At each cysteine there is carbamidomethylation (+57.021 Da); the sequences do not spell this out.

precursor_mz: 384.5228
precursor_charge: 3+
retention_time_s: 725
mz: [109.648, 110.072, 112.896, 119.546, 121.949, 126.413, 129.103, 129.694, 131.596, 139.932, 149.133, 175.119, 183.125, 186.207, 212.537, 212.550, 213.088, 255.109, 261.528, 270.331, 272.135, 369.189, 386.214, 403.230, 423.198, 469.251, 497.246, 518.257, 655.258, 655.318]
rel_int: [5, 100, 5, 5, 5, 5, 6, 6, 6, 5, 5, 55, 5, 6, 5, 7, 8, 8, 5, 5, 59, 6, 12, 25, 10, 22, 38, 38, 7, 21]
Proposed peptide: RDPQHDLDR
Confidence in the match: secure
Modified residues: none | Formula: C46H74N18O17 | Error: -1.2 ppm | Share of listed intensity explained: 79% | Cleavages seen: 6 of 8 | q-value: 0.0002 | Neutral mass: 1150.547 Da | Peptide ends: one end was not made by the enzyme | Residues the ladder does not order: R1-D2, L7-D8
Interpreted peaks: 110.072 = imm(H); 175.119 = y1; 213.088 = int(DP); 255.109 = b2-NH3; 272.135 = b2; 369.189 = b3; 403.230 = y3; 423.198 = b7-NH3^2; 469.251 = a4; 497.246 = b4; 518.257 = y4; 655.318 = y5

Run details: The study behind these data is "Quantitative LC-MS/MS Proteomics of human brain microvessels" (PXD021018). In terms of species, the sample is from Homo sapiens. Experimental condition: material: brain microvessels; extract: tryptic peptides (FASP). Proteolysis: trypsin. The mass spectrometer used was Q Exactive HF, with HCD as the fragmentation method.